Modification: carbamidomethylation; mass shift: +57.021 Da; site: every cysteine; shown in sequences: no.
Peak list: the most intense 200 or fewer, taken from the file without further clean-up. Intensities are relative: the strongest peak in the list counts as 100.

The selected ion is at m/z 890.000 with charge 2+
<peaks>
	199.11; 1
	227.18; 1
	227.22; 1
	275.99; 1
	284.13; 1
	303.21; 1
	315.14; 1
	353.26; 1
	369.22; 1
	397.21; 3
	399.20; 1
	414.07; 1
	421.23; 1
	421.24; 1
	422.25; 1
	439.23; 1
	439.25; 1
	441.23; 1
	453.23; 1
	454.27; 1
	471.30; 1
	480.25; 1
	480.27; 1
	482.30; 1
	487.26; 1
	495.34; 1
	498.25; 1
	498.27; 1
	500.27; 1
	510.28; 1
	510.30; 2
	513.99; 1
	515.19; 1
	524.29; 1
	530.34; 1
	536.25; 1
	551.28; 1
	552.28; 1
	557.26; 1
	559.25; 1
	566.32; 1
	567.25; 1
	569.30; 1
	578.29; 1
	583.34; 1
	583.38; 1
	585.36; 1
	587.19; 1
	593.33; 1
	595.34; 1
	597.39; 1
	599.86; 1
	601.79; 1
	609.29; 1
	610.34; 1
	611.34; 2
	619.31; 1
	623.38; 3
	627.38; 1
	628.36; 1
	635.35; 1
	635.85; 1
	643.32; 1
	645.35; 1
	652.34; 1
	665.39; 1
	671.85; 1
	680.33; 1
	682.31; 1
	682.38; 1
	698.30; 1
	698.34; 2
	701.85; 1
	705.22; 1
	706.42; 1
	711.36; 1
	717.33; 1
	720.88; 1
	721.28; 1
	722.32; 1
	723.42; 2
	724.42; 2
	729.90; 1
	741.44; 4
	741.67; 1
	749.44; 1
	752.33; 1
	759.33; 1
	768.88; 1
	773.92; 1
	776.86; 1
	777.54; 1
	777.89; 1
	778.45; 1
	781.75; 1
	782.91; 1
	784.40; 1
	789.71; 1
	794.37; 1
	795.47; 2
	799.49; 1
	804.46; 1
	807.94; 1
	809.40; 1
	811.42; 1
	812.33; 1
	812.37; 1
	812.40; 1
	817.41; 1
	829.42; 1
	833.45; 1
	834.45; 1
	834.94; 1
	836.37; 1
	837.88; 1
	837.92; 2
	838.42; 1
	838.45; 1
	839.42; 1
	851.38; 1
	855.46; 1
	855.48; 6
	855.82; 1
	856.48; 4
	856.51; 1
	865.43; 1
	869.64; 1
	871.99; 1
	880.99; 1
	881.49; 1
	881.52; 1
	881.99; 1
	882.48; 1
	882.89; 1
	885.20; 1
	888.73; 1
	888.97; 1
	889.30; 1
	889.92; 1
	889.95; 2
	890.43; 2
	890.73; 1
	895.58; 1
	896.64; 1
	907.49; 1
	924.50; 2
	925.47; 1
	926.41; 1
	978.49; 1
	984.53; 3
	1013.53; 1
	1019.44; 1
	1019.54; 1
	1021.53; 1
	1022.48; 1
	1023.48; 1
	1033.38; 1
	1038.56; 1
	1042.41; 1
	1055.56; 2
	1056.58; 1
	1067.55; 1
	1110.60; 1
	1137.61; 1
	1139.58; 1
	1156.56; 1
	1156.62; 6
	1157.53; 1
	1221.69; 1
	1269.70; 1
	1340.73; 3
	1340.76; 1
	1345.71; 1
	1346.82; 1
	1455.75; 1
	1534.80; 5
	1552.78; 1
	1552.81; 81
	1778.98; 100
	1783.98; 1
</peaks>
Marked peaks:
* 303.21 = y2
* 530.34 = y4
* 741.44 = y6
* 855.48 = y7
* 984.53 = y8
* 1055.56 = y9
* 1156.62 = y10
* 1269.70 = y11
* 635.35 = y11++
* 1340.73 = y12
* 1455.75 = y13
* 1552.81 = y14
* 833.45 = y15++
* 227.18 = b2
* 439.25 = b4
* 510.30 = b5
* 623.38 = b6
* 795.47 = b8
* 924.50 = b9
* 1038.56 = b10
* 838.45 = y7-NH3
* 1139.58 = y10-NH3
* 1534.80 = y14-H2O
* 421.24 = b4-H2O
* 706.42 = b7-H2O
* 1021.53 = b10-NH3
* 482.30 = a5
* 880.99 = precursor-H2O++
* 1778.98 = precursor
* 284.13 = int. PDA
* 397.21 = int. IPDA
* 439.23 = int. PNQV
* 569.30 = int. PDALTA
* 635.85 = y11++ iso1
* 856.48 = y7 iso1
* 881.49 = precursor-H2O++ iso1
Top candidate: LIPDALTAENPNQVKR
P(correct): 0.99
Not ruled out: none in contention
Modifications: none
Monoisotopic mass: 1777.9686 Da
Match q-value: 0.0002
Neutral mass: 1777.985 Da

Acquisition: Proteins were proteolysed with trypsin. Mass spectrometer: timsTOF Pro.